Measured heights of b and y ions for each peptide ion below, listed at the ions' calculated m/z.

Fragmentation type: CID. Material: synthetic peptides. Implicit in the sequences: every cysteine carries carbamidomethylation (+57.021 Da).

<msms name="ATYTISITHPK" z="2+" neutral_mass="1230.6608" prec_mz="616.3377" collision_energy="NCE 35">
<mz>173.092 244.166 298.182 336.155 381.224 398.240 437.203 448.764 482.272 494.759 530.295 543.285 550.287 580.819 595.356 637.319 682.388 750.403 795.472 851.451 896.520 988.510 1059.583 1085.563 1160.631</mz>
<int>1 163 1 11 124 18 127 40 205 8 492 5 52 90 188 15 999 8 392 22 299 181 102 9 2</int>
<ion>"b2" "y2" "y5^2+" "b3" "y3" "y7^2+" "b4" "y8^2+" "y4" "b9^2+" "y9^2+" "b10^2+" "b5" "y10^2+" "y5" "b6" "y6" "b7" "y7" "b8" "y8" "b9" "y9" "b10" "y10"</ion>
</msms>

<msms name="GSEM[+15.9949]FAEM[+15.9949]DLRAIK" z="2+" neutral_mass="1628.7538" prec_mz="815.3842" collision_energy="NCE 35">
<mz>260.197 274.103 331.234 421.139 487.335 496.266 568.207 600.419 605.318 639.244 650.271 678.836 685.789 715.446 742.331 743.357 768.287 786.873 862.482 915.322 991.524 1030.349 1062.561 1143.433 1209.630 1299.534 1356.665 1370.572 1483.656 1485.708</mz>
<int>14 9 49 19 99 28 42 239 46 57 247 152 169 136 133 126 110 999 99 26 89 182 46 71 44 27 31 54 77 9</int>
<ion>"y2" "b3" "y3" "b4" "y4" "y8^2+" "b5" "y5" "y10^2+" "b6" "b11^2+" "y11^2+" "b12^2+" "y6" "b13^2+" "y12^2+" "b7" "y13^2+" "y7" "b8" "y8" "b9" "y9" "b10" "y10" "b11" "y11" "b12" "b13" "y12"</ion>
</msms>

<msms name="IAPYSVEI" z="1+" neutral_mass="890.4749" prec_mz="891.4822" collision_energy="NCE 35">
<mz>261.145 282.181 360.213 445.245 447.245 532.277 610.308 631.345 707.361 760.388 778.398</mz>
<int>8 15 2 23 46 26 2 432 999 416 50</int>
<ion>"y2" "b3" "y3" "b4" "y4" "b5" "y5" "b6" "y6" "b7" "y7"</ion>
</msms>

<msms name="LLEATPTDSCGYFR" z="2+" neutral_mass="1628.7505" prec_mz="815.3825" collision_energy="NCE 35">
<mz>322.187 356.218 427.255 452.685 485.251 503.208 528.303 542.272 551.735 602.259 625.356 637.777 702.298 702.303 726.403 758.840 789.335 841.430 904.362 928.462 1005.409 1088.493 1102.462 1145.514 1203.510 1274.547 1308.578 1403.590 1455.646 1516.674</mz>
<int>15 25 30 2 9 1 144 29 53 29 8 5 106 106 13 25 54 21 29 10 18 9 999 4 150 78 17 31 14 1</int>
<ion>"y2" "b3" "b4" "y7^2+" "y3" "y8^2+" "b5" "y4" "y9^2+" "y10^2+" "b6" "y11^2+" "y12^2+" "y5" "b7" "y13^2+" "y6" "b8" "y7" "b9" "y8" "b10" "y9" "b11" "y10" "y11" "b12" "y12" "b13" "y13"</ion>
</msms>

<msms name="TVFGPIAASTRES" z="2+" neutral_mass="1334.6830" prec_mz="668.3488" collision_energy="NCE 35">
<mz>201.123 235.092 348.192 361.177 391.194 405.213 417.719 466.246 492.241 494.757 502.266 551.306 568.291 579.273 615.828 617.825 650.310 686.387 721.348 757.424 834.432 844.456 931.484 945.504 988.506 1101.605 1135.574 1230.648 1234.643</mz>
<int>25 15 34 5 45 46 2 144 70 42 10 114 999 200 244 9 304 44 202 47 18 18 270 11 257 109 253 1 1</int>
<ion>"b2" "y2" "b3" "y7^2+" "y3" "b4" "y8^2+" "y9^2+" "y4" "y10^2+" "b5" "b11^2+" "y11^2+" "y5" "b12^2+" "y12^2+" "y6" "b7" "y7" "b8" "y8" "b9" "y9" "b10" "y10" "b11" "y11" "b12" "y12"</ion>
</msms>

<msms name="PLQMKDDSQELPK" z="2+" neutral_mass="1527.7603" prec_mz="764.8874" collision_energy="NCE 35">
<mz>244.166 339.203 351.195 357.186 357.250 458.216 466.222 470.243 486.292 522.245 530.269 598.338 614.351 643.308 691.835 701.383 713.365 716.361 816.410 828.392 915.424 931.437 1043.483 1059.532 1172.525 1190.572 1285.609 1318.631 1382.662</mz>
<int>162 244 15 141 141 60 87 70 116 13 56 99 73 133 164 999 135 330 126 147 27 448 48 245 111 366 613 21 10</int>
<ion>"y2" "b3" "y6^2+" "b6^2+" "y3" "b8^2+" "y8^2+" "b4" "y4" "b9^2+" "y9^2+" "b5" "y5" "b11^2+" "b12^2+" "y6" "b6" "y12^2+" "y7" "b7" "b8" "y8" "b9" "y9" "b10" "y10" "b11" "y11" "b12"</ion>
</msms>

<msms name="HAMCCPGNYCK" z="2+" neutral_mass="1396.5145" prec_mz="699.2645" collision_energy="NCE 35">
<mz>209.103 307.143 340.144 379.133 407.643 470.207 500.174 529.696 546.196 584.250 595.216 626.212 630.735 641.271 660.205 738.324 757.258 814.279 898.355 928.322 1058.385 1091.386 1189.426 1251.416 1260.463</mz>
<int>174 95 76 3 5 145 150 30 183 84 30 31 40 77 434 514 17 71 203 173 280 209 999 110 285</int>
<ion>"b2" "y2" "b3" "b6^2+" "b7^2+" "y3" "b4" "y8^2+" "b9^2+" "y4" "y9^2+" "b10^2+" "y10^2+" "y5" "b5" "y6" "b6" "b7" "y7" "b8" "y8" "b9" "y9" "b10" "y10"</ion>
</msms>

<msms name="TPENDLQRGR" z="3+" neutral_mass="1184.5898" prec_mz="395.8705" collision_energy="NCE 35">
<mz>175.119 194.624 199.108 232.140 258.654 315.196 328.150 372.709 388.242 429.731 442.193 477.736 494.252 506.246 516.300 542.778 557.220 629.384 670.304 744.411 798.363 858.454</mz>
<int>23 9 74 5 18 456 21 50 14 257 12 30 706 42 10 999 90 4 1 1 1 1</int>
<ion>"y1" "y3^2+" "b2" "y2" "y4^2+" "y5^2+" "b3" "y6^2+" "y3" "y7^2+" "b4" "b8^2+" "y8^2+" "b9^2+" "y4" "y9^2+" "b5" "y5" "b6" "y6" "b7" "y7"</ion>
</msms>

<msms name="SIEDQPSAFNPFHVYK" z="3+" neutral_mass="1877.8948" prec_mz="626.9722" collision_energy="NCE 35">
<mz>201.123 310.176 330.166 347.190 409.245 445.193 452.737 526.272 546.303 561.790 573.251 605.306 653.833 670.304 693.372 717.862 735.836 757.336 775.375 790.425 828.373 866.902 904.468 975.442 1051.536 1089.485 1122.573 1209.605 1306.658 1333.606 1549.743</mz>
<int>196 62 52 12 11 46 65 140 24 38 114 199 859 6 15 333 31 9 999 78 19 14 29 15 26 11 18 3 23 3 4</int>
<ion>"b2" "y2" "b3" "y5^2+" "y3" "b4" "y7^2+" "y8^2+" "y4" "y9^2+" "b5" "y10^2+" "y11^2+" "b6" "y5" "y12^2+" "b13^2+" "b7" "y13^2+" "y6" "b8" "b15^2+" "y7" "b9" "y8" "b10" "y9" "y10" "y11" "b12" "y13"</ion>
</msms>

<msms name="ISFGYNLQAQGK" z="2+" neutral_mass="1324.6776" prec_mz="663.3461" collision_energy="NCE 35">
<mz>201.123 204.134 332.193 348.192 403.230 405.213 461.243 489.754 531.289 563.288 568.277 606.804 644.373 682.320 758.416 795.404 921.479 923.462 978.500 994.499 1122.558 1125.569 1179.579 1212.601</mz>
<int>21 46 51 12 198 39 22 21 196 999 90 255 203 44 341 85 277 112 315 39 119 185 32 37</int>
<ion>"b2" "y2" "y3" "b3" "y4" "b4" "y8^2+" "y9^2+" "y5" "y10^2+" "b5" "y11^2+" "y6" "b6" "y7" "b7" "y8" "b8" "y9" "b9" "b10" "y10" "b11" "y11"</ion>
</msms>

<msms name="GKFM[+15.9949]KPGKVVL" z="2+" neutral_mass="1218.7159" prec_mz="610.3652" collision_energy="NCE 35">
<mz>186.124 231.170 258.181 306.708 330.239 333.192 370.755 381.702 444.273 445.749 458.334 480.228 495.284 515.355 517.807 544.818 581.854 705.375 740.503 762.397 887.538 890.492 989.560 1034.607 1088.629</mz>
<int>30 13 5 1 5 20 35 5 1 54 9 37 240 28 157 999 41 12 67 9 54 49 51 58 2</int>
<ion>"b2" "y2" "y5^2+" "y6^2+" "y3" "b3" "y7^2+" "b7^2+" "y8^2+" "b8^2+" "y4" "b4" "b9^2+" "y5" "y9^2+" "b10^2+" "y10^2+" "b6" "y7" "b7" "y8" "b8" "b9" "y9" "b10"</ion>
</msms>

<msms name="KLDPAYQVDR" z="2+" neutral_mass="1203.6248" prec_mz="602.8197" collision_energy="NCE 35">
<mz>175.119 242.186 290.146 357.213 376.190 389.214 408.716 424.717 454.266 458.250 482.230 515.764 517.273 525.303 680.336 688.366 751.373 816.425 848.426 915.493 963.453 1030.520 1076.537</mz>
<int>39 35 19 389 3 15 5 39 4 1 6 10 42 14 49 10 24 12 999 17 219 111 147</int>
<ion>"y1" "b2" "y2" "b3" "y6^2+" "y3" "b7^2+" "y7^2+" "b4" "b8^2+" "y8^2+" "b9^2+" "y4" "b5" "y5" "b6" "y6" "b7" "y7" "b8" "y8" "b9" "y9"</ion>
</msms>

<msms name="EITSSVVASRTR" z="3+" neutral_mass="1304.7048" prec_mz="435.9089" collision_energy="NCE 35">
<mz>175.119 216.638 243.134 260.154 276.167 295.672 344.182 345.206 394.741 432.268 438.257 481.773 518.246 519.300 532.296 566.304 588.838 590.337 617.314 689.405 716.383 787.420 788.474 875.506</mz>
<int>23 13 21 39 26 226 18 257 352 1 100 731 5 8 999 11 22 11 1 6 4 1 1 1</int>
<ion>"y1" "y3^2+" "b2" "y4^2+" "y2" "y5^2+" "b3" "y6^2+" "y7^2+" "y3" "y8^2+" "y9^2+" "b5" "y4" "y10^2+" "b11^2+" "y11^2+" "y5" "b6" "y6" "b7" "b8" "y7" "y8"</ion>
</msms>

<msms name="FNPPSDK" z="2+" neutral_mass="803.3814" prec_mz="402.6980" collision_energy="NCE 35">
<mz>147.113 262.119 262.140 272.142 329.164 349.172 359.171 446.225 456.224 543.256 543.277 657.320 658.283</mz>
<int>2 622 622 91 5 3 5 21 1 999 999 11 4</int>
<ion>"y1" "b2" "y2" "y5^2+" "y6^2+" "y3" "b3" "y4" "b4" "b5" "y5" "y6" "b6"</ion>
</msms>